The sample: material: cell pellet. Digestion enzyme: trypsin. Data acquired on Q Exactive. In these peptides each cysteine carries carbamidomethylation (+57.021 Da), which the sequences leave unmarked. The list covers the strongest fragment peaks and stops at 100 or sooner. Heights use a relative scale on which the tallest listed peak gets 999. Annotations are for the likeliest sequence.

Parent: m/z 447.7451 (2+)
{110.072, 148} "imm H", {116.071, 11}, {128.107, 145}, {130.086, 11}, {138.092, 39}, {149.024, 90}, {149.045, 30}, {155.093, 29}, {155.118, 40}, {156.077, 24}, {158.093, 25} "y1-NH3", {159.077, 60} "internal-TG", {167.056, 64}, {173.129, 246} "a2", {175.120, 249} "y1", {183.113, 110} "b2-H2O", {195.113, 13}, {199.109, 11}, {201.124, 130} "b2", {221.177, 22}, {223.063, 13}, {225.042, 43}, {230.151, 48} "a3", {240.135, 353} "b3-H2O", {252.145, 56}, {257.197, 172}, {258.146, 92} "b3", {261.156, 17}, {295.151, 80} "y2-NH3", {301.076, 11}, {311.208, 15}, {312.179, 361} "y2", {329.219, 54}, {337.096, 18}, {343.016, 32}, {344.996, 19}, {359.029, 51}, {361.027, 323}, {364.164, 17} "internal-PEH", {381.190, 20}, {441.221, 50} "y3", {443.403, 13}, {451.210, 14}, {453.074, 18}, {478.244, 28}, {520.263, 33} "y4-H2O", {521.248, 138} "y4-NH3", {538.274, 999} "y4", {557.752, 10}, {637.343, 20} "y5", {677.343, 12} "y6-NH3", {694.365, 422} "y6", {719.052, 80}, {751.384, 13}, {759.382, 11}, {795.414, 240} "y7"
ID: VTGVPEHR (99%)
Precursor mass error: +4.2 ppm | Share of listed intensity explained: 71% | Bonds covered: 7 of 7 | Measured neutral mass: 893.476 Da